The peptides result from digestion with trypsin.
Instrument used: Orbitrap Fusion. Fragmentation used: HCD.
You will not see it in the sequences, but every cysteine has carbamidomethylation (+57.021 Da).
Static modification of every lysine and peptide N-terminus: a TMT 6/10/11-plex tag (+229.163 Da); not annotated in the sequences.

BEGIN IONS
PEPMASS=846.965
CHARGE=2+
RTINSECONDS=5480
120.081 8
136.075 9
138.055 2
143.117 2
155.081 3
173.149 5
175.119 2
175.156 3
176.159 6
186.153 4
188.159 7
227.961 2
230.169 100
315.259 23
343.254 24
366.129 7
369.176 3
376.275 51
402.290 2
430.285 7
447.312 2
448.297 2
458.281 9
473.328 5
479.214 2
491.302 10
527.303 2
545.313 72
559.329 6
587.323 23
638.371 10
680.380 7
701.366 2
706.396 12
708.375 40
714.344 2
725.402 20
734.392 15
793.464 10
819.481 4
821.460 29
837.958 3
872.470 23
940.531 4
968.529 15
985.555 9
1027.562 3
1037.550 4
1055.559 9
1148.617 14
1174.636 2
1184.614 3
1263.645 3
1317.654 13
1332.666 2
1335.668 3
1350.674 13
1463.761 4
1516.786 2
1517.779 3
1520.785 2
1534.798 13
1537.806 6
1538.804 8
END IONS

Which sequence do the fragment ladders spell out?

Precursor record: m/z 846.965 | charge 2+ | neutral mass 1691.915 Da.

y ladder, read from the C-terminal end, beginning with water plus a proton (19.018):
y1 376.275: +357.257 = K(+229.16)
y2 491.302: +115.027 = D
y3 638.371: +147.069 = F
y4 725.402: +87.031 = S
y5 872.470: +147.068 = F
y6 985.555: +113.085 = L/I
y7 1148.617: +163.062 = Y
y8 1263.645: +115.028 = D
y9 1350.674: +87.029 = S
Step from the final y ion to the whole peptide (MH+): 342.25 = L/I with the terminal +229.16

b ladder, read from the N-terminal end, beginning with a proton (1.007):
b1 343.254: +342.247 = L/I with the terminal +229.16
b2 430.285: +87.031 = S
b3 545.313: +115.028 = D
b4 708.375: +163.062 = Y
b5 821.460: +113.085 = L/I
b6 968.529: +147.069 = F
b7 1055.559: +87.030 = S
b9 1317.654: +262.095 = a gap that fits D + F, or M + M (order open)
Last b ion to MH+ minus water: 357.26 = K(+229.16)

We match the spectrum to ISDYIFSFDK, calculated mass 1691.918 Da. These steps cannot tell L from I.

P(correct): 99%
Annotated peaks: y1 = 376.275, y2 = 491.302, y3 = 638.371, y4 = 725.402, y5 = 872.470, y6 = 985.555, y7 = 1148.617, y8 = 1263.645, y9 = 1350.674, b1 = 343.254, b2 = 430.285, b3 = 545.313, b4 = 708.375, b5 = 821.460, b6 = 968.529, b7 = 1055.559, b9 = 1317.654, y9-H2O = 1332.666, b3-H2O = 527.303, b7-H2O = 1037.550, b8-H2O = 1184.614, a1 = 315.259, a2 = 402.290, a4 = 680.380, a5 = 793.464, a6 = 940.531, a7 = 1027.562, p-H2O²⁺ = 837.958, int. SDY = 366.129, int. SDYI = 479.214, F immonium = 120.081, Y immonium = 136.075, tag ion = 230.169